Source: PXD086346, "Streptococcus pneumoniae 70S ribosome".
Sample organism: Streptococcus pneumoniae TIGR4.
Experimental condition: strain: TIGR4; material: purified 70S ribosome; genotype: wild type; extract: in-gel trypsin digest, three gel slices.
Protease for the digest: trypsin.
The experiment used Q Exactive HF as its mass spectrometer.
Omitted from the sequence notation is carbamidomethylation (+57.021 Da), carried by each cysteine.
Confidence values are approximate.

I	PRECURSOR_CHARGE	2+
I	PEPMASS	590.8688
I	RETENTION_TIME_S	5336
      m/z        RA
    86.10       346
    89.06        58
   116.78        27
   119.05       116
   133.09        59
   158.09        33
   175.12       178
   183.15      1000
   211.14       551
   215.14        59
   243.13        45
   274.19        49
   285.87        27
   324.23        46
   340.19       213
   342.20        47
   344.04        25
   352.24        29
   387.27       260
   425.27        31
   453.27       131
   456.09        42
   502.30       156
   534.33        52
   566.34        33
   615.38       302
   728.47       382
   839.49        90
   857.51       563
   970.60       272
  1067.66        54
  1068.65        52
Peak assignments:
imm(L/I) 86.10
y1-NH3 158.09
y1 175.12
a2 183.15
b2 211.14
int IE-CO 215.14
int IE 243.13
y2 274.19
b3 324.23
int PIE 340.19
y3 387.27
b4 453.27
y4 502.30
y9++ 534.33
b5 566.34
y5 615.38
y6 728.47
y7-H2O 839.49
y7 857.51
y8 970.60
y9 1067.66
Peptide: LPIELLDLVR
Est. probability: 99%
Theoretical neutral mass: 1179.7227 Da
Intensity explained: 90%
From protein: Sensor histidine kinase ComD (comD, A0A0H2US84)
Protein positions: 331-340